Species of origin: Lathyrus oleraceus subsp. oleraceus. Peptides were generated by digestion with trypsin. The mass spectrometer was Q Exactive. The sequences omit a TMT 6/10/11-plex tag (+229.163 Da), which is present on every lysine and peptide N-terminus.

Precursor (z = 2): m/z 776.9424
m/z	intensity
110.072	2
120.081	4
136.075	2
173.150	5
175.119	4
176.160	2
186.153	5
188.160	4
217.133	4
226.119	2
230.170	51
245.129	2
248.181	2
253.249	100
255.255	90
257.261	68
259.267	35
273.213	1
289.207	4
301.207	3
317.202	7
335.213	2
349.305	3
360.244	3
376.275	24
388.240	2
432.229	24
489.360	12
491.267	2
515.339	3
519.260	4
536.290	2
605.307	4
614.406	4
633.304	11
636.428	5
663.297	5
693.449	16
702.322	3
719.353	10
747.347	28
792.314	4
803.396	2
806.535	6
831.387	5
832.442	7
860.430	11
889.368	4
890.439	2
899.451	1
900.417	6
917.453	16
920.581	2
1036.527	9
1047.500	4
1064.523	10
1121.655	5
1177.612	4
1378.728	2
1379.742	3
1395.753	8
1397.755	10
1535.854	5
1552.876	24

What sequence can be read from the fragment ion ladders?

The neutral mass calculated from the precursor m/z 776.9424 and charge 2+ is 1551.870 Da.

y ladder from the C-terminus, baseline water + proton = 19.018:
y1 376.275: +357.257 = K(+229.16)
y2 489.360: +113.085 = L/I
y3 636.428: +147.068 = F
y4 693.449: +57.021 = G
y5 806.535: +113.086 = L/I
y6 920.581: +114.046 = N
y8 1121.655: +201.074 = a gap that could be N + S
From the final y ion to the whole peptide (MH+): 431.22 = a gap that could be A + M, or C + V, or D + S, after taking off the terminal +229.16

b ladder (N-terminus first), start = proton (1.007):
b1 317.202: +316.195 = S with the terminal +229.16
b2 432.229: +115.027 = D
b3 519.260: +87.031 = S
b4 633.304: +114.044 = N
b5 747.347: +114.043 = N
b6 860.430: +113.083 = L/I
b7 917.453: +57.023 = G
b8 1064.523: +147.070 = F
b9 1177.612: +113.089 = L/I
The gap from the last b ion to the whole peptide (MH+, less water) is 357.25, which corresponds to K(+229.16)

Match: SDSNNLGFLK, calculated mass 1551.866 Da. Caveat: nothing in these steps tells L from I.

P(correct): 0.99
Ions assigned: [(376.275, "y1"), (489.360, "y2"), (636.428, "y3"), (693.449, "y4"), (806.535, "y5"), (920.581, "y6"), (1121.655, "y8"), (317.202, "b1"), (432.229, "b2"), (519.260, "b3"), (633.304, "b4"), (747.347, "b5"), (860.430, "b6"), (917.453, "b7"), (1064.523, "b8"), (1177.612, "b9"), (1047.500, "b8-NH3"), (289.207, "a1"), (491.267, "a3"), (605.307, "a4"), (719.353, "a5"), (832.442, "a6"), (1036.527, "a8"), (1552.876, "precursor"), (120.081, "imm. F"), (230.170, "whole tag")]